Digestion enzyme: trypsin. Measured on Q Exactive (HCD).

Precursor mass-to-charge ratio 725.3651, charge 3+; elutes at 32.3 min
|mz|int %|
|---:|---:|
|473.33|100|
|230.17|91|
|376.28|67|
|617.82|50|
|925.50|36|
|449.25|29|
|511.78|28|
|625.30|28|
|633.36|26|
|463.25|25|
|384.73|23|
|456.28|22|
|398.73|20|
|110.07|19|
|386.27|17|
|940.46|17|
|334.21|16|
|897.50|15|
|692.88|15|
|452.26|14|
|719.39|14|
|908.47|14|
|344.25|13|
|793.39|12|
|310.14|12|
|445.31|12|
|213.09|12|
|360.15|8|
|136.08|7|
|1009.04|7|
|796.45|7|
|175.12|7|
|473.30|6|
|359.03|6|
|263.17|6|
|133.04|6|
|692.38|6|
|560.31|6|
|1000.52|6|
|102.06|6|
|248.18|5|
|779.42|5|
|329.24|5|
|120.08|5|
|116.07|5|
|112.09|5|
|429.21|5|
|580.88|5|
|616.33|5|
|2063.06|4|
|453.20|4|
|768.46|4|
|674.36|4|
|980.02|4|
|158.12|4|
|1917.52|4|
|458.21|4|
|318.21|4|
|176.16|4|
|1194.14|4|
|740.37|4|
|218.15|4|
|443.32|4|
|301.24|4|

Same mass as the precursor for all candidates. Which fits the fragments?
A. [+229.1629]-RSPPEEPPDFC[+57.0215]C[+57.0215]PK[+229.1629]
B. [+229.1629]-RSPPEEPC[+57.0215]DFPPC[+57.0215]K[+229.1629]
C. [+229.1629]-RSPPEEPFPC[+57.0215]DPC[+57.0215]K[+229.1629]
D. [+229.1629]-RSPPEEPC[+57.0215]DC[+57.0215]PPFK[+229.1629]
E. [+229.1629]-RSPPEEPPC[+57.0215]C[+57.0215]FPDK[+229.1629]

A ([+229.1629]-RSPPEEPPDFC[+57.0215]C[+57.0215]PK[+229.1629]). Per candidate, the matched b and y ions number 16 for A, 11 for B, 11 for C, 10 for D and 11 for E.

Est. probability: 0.99
Annotation: [(473.33, "y2"), (230.17, "intact tag"), (376.28, "y1"), (617.82, "b9^2"), (925.50, "b6"), (511.78, "b7^2"), (625.30, "y8^2"), (633.36, "y3"), (463.25, "b6^2"), (456.28, "b2-NH3"), (398.73, "b5^2"), (386.27, "b1"), (940.46, "y5"), (334.21, "b4^2"), (897.50, "a6"), (908.47, "b6-NH3"), (793.39, "y4"), (310.14, "int. PPD"), (445.31, "a2"), (213.09, "int. PD"), (360.15, "int. PDF"), (796.45, "b5"), (473.30, "b2"), (133.04, "immonium C(cam)"), (560.31, "b8^2"), (102.06, "immonium E"), (779.42, "b5-NH3"), (120.08, "immonium F"), (112.09, "immonium R-NH3"), (616.33, "y3-NH3"), (453.20, "int. PPEE"), (768.46, "a5")]